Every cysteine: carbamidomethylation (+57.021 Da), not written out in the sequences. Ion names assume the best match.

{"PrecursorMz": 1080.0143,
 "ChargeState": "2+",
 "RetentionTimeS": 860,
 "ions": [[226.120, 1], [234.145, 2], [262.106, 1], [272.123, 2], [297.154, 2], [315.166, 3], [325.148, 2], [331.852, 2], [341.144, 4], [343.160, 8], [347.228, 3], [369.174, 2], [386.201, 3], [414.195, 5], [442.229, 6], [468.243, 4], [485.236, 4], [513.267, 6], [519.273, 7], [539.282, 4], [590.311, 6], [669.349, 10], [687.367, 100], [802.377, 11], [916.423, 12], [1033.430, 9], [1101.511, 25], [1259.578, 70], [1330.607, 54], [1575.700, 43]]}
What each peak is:
234.145  y2 +SK
347.228  y3 +I
519.273  y5 +GD
590.311  y6 +A
687.367  y7 +P
802.377  y8 +D
916.423  y9 +N
1101.511  y11 +GQ
1259.578  y13 +GT
1330.607  y14 +A
1575.700  y17 +SSA
343.160  b4
442.229  b5 +V
513.267  b6 +A
669.349  y7-H2O
325.148  b4-H2O
315.166  a4
272.123  internal N[Deamidated]GV
341.144  internal DPAG
Assignment: VAN[Deamidated]GVAASSAAGTGQNDPAGDISK [fairly confident, 95%]
Modified residues: deamidation on N3 | Chemical formula: C87H143N27O37 | Theoretical neutral mass: 2158.0138 Da | Explained intensity: 91% | Bonds covered: 14 of 23 | Taxon: Chlamydomonas reinhardtii

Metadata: The material is from Chlamydomonas reinhardtii. The sample: material: cells, membrane-enriched pellet; treatment: UV-B; time: 16 h; medium: High Salt Medium. Proteolysis: trypsin. The instrument used was Q Exactive HF.